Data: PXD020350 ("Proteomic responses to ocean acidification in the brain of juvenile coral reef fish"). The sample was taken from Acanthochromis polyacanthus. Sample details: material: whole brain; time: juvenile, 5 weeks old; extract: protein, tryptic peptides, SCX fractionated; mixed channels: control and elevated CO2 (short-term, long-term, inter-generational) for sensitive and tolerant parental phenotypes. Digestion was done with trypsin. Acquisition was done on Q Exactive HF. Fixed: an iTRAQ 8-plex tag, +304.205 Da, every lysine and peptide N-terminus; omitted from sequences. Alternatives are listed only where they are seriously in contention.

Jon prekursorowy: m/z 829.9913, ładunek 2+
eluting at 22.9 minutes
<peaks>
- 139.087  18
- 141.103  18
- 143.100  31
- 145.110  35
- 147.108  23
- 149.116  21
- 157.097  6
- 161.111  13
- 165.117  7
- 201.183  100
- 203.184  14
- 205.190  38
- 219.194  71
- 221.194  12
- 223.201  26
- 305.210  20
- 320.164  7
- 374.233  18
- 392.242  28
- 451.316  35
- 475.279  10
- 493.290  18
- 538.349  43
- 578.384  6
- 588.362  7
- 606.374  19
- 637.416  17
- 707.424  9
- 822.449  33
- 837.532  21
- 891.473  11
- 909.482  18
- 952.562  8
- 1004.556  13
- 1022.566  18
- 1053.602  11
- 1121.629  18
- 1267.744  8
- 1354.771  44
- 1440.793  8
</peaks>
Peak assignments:
451.316,y1
538.349,y2
637.416,y3
837.532,y5
952.562,y6
1053.602,y7
1267.744,y9
392.242,b1
493.290,b2
606.374,b3
707.424,b4
822.449,b5
909.482,b6
1022.566,b7
1121.629,b8
475.279,b2-H2O
588.362,b3-H2O
891.473,b6-H2O
1004.556,b7-H2O
578.384,a3
305.210,intact tag
Ranking:
- STLTDSLVSK 99%
Monoisotopic mass: 1657.9712 Da
Explained intensity: 42%
Neutral mass: 1657.968 Da